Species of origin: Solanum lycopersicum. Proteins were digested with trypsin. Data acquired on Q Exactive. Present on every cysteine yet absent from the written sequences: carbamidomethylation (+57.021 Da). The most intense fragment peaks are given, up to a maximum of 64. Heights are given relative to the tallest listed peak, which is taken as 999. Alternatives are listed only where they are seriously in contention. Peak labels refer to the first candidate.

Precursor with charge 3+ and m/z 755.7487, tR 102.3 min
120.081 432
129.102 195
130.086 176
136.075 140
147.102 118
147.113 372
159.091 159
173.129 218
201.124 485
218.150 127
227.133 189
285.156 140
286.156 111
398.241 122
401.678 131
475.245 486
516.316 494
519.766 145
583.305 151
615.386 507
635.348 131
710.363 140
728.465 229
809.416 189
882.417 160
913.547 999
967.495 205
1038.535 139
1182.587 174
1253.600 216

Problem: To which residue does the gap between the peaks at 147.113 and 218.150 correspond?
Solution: Here the gap is 71.037, a match for alanine (A) with its residue mass of 71.037.

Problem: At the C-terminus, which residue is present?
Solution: K, that is, lysine.

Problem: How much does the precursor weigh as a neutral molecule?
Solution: 2264.224 Da, from (m/z − 1.00728) × 3.

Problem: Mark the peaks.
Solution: 147.113 -> y1, 218.150 -> y2, 516.316 -> y5, 615.386 -> y6, 728.465 -> y7, 913.547 -> y9, 710.363 -> b6, 809.416 -> b7, 967.495 -> b9, 1038.535 -> b10, 519.766 -> b10²⁺, 1182.587 -> b12, 1253.600 -> b13, 129.102 -> y1-H2O, 130.086 -> y1-NH3, 201.124 -> y2-NH3, 475.245 -> b9-H2O²⁺, 285.156 -> internal VGQ, 398.241 -> internal VGQL, 120.081 -> Imm-F, 136.075 -> Imm-Y

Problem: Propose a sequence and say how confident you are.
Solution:
- KGDYVFVSAASGAVGQLVGQLAK | secure, 99%

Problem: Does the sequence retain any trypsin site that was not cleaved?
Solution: 1 (after K1).

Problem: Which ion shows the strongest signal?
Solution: Assignment for m/z 913.547: y9, i.e. the last 9 residues (GQLVGQLAK), charge 1+.